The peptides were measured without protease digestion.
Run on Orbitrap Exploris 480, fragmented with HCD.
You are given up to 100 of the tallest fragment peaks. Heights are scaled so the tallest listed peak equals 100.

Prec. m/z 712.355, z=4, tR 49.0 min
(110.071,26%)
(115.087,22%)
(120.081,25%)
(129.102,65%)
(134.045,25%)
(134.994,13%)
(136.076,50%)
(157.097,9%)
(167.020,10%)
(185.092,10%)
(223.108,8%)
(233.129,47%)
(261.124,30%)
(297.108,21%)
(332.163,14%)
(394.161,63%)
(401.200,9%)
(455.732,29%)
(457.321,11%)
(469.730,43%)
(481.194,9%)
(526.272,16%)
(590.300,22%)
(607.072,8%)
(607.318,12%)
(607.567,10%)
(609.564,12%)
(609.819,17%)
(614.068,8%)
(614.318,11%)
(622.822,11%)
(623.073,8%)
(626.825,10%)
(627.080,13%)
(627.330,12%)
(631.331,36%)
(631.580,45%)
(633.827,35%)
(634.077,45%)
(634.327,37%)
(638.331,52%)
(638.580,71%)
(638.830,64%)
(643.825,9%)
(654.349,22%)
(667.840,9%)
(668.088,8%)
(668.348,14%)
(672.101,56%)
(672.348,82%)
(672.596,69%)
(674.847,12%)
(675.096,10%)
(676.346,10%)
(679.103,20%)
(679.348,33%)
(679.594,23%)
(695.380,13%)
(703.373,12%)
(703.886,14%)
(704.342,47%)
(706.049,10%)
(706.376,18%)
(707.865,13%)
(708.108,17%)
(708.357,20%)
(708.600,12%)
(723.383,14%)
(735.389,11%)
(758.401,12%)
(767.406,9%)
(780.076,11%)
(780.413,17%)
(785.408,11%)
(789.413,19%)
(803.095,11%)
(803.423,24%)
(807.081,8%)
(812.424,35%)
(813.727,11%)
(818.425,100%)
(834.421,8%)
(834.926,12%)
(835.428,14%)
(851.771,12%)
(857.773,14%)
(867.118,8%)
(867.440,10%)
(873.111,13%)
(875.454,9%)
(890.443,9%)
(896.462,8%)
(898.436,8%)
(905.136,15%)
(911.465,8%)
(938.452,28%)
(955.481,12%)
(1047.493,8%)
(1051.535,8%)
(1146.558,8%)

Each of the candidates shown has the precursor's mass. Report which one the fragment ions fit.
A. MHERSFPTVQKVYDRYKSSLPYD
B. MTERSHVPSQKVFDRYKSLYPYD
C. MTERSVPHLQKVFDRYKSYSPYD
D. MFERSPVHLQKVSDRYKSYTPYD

The answer is C, MTERSVPHLQKVFDRYKSYSPYD. Totals of matched b and y ions: 5 for A, 8 for B, 19 for C and 6 for D.

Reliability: 99%
Labelled peaks:
mz,ion
134.05,y1
297.11,y2
394.16,y3
481.19,y4
898.44,y14++
679.59,y22++++
704.34,b6
401.20,b7++
938.45,b8
469.73,b8++
1051.54,b9
526.27,b9++
590.30,b10++
654.35,b11++
703.89,b12++
834.93,b14++
706.05,b17+++
789.41,b19+++
818.43,b20+++
905.14,b22+++
676.35,a6
110.07,immonium H
120.08,immonium F
136.08,immonium Y
835.43,b14++ isotope